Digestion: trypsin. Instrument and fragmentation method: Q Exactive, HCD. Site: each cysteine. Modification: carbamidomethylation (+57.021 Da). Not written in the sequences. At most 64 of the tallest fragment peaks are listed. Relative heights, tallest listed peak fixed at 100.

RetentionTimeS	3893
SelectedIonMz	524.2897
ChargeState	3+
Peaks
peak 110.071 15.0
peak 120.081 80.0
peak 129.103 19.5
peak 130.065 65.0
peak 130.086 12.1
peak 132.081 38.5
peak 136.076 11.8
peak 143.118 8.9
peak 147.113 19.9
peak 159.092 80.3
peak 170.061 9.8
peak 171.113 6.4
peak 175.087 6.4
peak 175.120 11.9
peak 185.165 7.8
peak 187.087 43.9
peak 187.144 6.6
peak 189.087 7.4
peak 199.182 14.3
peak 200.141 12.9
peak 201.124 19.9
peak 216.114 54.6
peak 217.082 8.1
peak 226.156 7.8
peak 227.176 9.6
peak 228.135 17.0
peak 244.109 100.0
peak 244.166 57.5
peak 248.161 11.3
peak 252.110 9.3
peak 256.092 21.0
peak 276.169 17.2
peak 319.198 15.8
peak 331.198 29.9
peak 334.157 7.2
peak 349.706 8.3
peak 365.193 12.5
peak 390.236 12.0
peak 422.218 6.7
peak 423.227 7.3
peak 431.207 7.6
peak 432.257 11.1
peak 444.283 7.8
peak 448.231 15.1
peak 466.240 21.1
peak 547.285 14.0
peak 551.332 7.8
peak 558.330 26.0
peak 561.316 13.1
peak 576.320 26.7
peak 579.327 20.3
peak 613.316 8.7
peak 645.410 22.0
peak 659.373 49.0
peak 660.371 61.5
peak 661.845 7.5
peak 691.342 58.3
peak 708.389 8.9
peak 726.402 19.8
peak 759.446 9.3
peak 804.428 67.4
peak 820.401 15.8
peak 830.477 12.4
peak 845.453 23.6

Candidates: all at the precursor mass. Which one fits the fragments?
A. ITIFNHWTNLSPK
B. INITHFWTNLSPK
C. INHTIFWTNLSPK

INHTIFWTNLSPK, choice C. Matched b and y ions: 9 for A, 11 for B and 13 for C.

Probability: 0.99
Explained peaks: 159.09 Imm-W, 120.08 Imm-F, 244.17 y2+, 659.37 y6+, 331.20 y3+, 558.33 y5+, 845.45 y7+, 466.24 b4+, 579.33 b5+, 147.11 y1+, 726.40 b6+, 129.10 y1-H2O+, 228.14 b2+, 448.23 b4-H2O+, 110.07 Imm-H, 561.32 b5-H2O+, 200.14 a2+, 365.19 b3+, 130.09 y1-NH3+, 708.39 b6-H2O+, 226.16 y2-H2O+, 444.28 y4+, 551.33 a5+, 423.23 y7++